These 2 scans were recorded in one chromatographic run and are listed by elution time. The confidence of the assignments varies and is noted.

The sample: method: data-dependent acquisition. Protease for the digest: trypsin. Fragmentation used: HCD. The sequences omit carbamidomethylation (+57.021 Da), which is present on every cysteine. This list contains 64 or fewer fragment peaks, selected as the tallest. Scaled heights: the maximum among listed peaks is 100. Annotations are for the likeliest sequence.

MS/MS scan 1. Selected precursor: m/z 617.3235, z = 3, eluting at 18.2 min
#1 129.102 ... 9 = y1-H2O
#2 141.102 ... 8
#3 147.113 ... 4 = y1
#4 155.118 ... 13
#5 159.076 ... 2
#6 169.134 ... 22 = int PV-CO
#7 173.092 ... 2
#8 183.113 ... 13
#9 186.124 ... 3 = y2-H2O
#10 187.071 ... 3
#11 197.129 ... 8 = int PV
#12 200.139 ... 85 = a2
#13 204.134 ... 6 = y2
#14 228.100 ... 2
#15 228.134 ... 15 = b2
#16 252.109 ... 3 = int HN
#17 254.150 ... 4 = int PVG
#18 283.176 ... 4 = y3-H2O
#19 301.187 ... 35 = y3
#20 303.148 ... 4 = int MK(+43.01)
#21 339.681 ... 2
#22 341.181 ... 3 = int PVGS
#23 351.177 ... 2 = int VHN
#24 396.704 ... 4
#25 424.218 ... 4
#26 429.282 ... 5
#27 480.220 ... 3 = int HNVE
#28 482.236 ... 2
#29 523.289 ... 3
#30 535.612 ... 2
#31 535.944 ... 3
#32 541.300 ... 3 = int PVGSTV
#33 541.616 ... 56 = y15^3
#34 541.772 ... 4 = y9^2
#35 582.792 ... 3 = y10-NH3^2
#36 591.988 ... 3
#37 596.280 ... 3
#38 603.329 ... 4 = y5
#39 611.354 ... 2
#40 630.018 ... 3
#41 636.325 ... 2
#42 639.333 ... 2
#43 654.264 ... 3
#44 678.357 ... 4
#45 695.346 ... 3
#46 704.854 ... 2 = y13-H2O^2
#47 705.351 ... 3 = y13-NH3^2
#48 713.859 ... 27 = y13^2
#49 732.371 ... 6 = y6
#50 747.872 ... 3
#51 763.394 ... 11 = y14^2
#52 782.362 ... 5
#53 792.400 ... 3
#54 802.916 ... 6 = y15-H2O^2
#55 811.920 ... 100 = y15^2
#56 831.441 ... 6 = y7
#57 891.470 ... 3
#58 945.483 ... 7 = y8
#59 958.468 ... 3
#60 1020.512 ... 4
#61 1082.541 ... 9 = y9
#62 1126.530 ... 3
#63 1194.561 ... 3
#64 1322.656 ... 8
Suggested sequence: NIPVGSTVHNVEMK(+43.01)PGK
Reliability: tentative
Next best: none found
Precursor neutral mass: 1848.949 Da

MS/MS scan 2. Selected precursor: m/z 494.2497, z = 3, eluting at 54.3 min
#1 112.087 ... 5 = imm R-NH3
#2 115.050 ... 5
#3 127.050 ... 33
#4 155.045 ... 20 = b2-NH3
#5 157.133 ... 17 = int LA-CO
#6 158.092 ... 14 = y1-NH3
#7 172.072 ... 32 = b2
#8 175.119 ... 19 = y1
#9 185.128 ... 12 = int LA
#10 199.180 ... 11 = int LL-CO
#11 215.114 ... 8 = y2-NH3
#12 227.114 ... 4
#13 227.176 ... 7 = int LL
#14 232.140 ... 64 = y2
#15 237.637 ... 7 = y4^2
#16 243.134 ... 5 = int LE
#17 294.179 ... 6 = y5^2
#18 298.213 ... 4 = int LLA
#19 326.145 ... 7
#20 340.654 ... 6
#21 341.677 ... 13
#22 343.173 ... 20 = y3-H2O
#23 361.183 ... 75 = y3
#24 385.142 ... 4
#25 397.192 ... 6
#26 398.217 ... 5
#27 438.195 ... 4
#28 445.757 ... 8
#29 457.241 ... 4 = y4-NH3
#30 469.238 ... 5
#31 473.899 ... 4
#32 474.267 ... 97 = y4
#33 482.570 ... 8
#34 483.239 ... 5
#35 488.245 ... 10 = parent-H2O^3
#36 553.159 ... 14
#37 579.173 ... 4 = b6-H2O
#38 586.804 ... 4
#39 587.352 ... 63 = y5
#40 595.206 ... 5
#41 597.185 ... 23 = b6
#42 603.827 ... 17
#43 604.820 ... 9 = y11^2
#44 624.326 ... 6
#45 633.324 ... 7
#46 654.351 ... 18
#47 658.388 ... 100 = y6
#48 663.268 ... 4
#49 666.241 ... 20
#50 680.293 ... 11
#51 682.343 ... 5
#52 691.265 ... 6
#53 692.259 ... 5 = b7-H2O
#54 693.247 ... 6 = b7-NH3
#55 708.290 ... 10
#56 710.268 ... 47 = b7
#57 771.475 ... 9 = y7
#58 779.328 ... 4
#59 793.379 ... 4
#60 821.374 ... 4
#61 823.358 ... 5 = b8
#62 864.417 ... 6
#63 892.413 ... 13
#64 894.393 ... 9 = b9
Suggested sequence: GNTGENLLALLEGR plus an aluminium ion in place of three protons (+23.958 Da), site not determined
Reliability: good
Next best: none found
Precursor neutral mass: 1479.727 Da